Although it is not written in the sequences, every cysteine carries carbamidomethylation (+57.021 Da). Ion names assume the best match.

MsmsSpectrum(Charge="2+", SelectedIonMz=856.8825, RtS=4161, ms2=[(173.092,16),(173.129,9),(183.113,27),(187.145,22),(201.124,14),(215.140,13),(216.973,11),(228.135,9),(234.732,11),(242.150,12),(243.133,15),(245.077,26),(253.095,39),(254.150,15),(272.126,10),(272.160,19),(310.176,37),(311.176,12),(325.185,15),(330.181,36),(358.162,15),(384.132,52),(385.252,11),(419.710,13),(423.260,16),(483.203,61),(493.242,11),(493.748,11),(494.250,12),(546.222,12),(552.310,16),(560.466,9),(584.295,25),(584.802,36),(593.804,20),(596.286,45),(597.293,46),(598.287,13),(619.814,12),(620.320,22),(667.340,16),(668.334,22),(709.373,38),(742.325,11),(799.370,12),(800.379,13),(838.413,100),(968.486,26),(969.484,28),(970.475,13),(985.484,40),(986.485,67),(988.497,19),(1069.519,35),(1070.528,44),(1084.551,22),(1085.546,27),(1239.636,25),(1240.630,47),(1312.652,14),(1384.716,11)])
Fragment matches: {"310.176": "y2+", "709.373": "y5+", "838.413": "y6+", "419.710": "y6++", "243.133": "b2+", "358.162": "b3+", "215.140": "a2+"}
Candidates:
1. ELDTCQQERDQYK: probable, 90%
Molecular formula: C69H109N21O28S
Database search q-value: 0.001
Measured neutral mass: 1711.750 Da
Order not fixed by the main ion series: E1-L2, T4-Q7, R9-Q11, Y12-K13

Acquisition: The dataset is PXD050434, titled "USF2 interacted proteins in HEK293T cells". Origin (species): Homo sapiens. The peptides result from digestion with trypsin. Fragmentation: HCD; instrument: Orbitrap Exploris 240.